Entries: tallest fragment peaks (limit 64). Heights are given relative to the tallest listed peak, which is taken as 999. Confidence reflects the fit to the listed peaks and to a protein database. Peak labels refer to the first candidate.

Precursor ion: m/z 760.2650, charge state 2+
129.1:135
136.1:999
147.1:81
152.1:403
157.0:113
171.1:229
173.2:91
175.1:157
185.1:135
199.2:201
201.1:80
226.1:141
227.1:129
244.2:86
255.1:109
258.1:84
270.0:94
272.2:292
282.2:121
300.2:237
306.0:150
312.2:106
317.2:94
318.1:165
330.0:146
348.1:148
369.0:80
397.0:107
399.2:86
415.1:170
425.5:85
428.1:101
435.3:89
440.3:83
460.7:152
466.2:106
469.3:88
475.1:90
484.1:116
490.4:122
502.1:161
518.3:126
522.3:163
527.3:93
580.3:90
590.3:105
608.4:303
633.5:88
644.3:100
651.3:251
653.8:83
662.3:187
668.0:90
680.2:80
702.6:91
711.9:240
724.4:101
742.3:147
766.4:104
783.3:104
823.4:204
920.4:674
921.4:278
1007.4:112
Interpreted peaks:
m/z 136.1: imm Y
m/z 175.1: y1+ or a2+
m/z 185.1: b2-H2O+
m/z 272.2: y2+
m/z 300.2: b3-H2O+
m/z 318.1: b3+
m/z 415.1: b4-H2O+
m/z 435.3: y3+
m/z 460.7: y8++
m/z 502.1: b5-H3PO4+
m/z 522.3: y4+
m/z 651.3: y5+
m/z 766.4: y6+
m/z 823.4: y7+
m/z 920.4: y8+
m/z 921.4: y8+ 13C
Rank 1: SDDDS(+79.97)PGDESYPR
Estimated probability: 0.65
Other contenders: S(+79.97)DDDSPGDESYPR (prob. 0.30)
Localization is not certain.
Species: Mus musculus

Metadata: Taxonomy: Mus musculus. Measured on Orbitrap Fusion Lumos. Fragment masses are of low resolution, good to about 0.5 m/z.